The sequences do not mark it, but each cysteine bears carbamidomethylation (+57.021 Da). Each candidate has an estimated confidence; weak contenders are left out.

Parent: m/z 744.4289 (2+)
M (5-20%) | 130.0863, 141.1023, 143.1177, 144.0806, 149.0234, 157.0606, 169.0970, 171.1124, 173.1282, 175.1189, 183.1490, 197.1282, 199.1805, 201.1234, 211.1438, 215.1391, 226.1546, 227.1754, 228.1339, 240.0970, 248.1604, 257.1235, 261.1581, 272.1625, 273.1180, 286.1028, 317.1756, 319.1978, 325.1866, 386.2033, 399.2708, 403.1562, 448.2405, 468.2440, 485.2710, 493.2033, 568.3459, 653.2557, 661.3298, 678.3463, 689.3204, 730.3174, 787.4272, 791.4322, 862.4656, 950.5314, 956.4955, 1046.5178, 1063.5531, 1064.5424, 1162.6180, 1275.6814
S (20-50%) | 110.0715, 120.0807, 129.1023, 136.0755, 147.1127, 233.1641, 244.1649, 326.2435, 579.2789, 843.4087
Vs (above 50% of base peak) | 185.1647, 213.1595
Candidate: VILVNSALVMEATK 99%
PTMs: none
Elemental formula: C66H118N16O20S
Calculated mass: 1486.8429 Da
Precursor mass error: +0.2 ppm
Cleavages seen: 11 of 13
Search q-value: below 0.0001
Precursor neutral mass: 1486.843 Da
Order not fixed by the main ion series: V1-I2, N5-S6
Labelled peaks: b2 213.1595 | a2 185.1647 | y1-H2O 129.1023 | y5 579.2789 | b3 326.2435 | y1 147.1127 | y6 678.3463 | int. NSAL 386.2033 | int. NSA 273.1180 | y6-NH3 661.3298 | y10 1063.5531 | y1-NH3 130.0863 | y7 791.4322 | int. IL-CO 199.1805 | y4 448.2405 | y3 319.1978 | int. IL 227.1754 | y8 862.4656 | y2 248.1604 | y10-NH3 1046.5178 | int. SAL 272.1625 | y11 1162.6180

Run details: The sample is from Schistosoma mansoni. Enzymatic digestion was performed using trypsin.